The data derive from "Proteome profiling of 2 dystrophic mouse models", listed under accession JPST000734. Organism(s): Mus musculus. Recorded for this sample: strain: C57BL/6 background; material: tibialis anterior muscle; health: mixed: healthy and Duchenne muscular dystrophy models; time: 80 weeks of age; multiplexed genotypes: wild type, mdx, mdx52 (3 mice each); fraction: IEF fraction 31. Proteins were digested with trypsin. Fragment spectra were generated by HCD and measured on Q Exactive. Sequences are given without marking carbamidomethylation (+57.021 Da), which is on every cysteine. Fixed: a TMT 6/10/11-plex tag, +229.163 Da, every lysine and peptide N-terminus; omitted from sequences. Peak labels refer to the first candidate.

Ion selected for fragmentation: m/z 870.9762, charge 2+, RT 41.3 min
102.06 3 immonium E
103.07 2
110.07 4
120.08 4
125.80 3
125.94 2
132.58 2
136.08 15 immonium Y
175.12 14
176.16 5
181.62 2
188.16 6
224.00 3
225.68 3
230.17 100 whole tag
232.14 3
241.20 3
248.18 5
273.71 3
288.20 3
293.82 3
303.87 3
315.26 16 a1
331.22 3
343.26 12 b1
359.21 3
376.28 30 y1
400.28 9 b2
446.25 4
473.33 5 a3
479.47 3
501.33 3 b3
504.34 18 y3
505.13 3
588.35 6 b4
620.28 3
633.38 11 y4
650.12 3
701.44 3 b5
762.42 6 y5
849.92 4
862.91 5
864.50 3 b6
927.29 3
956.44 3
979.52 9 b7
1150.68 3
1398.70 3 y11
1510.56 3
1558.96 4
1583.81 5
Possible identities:
1) IGTSLYDEEGAK 0.99
Modifications: only the fixed ones
Formula: C71[13C]8H127N15[15N]2O26
Calculated monoisotopic mass: 1739.9347 Da
Precursor mass error: +1.8 ppm
Cleavages seen: 10 of 11
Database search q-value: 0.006
Organism: Mus musculus
Measured neutral mass: 1739.938 Da
Peptide ends: one end was not made by the enzyme
Order not shown by the fragments: G10-A11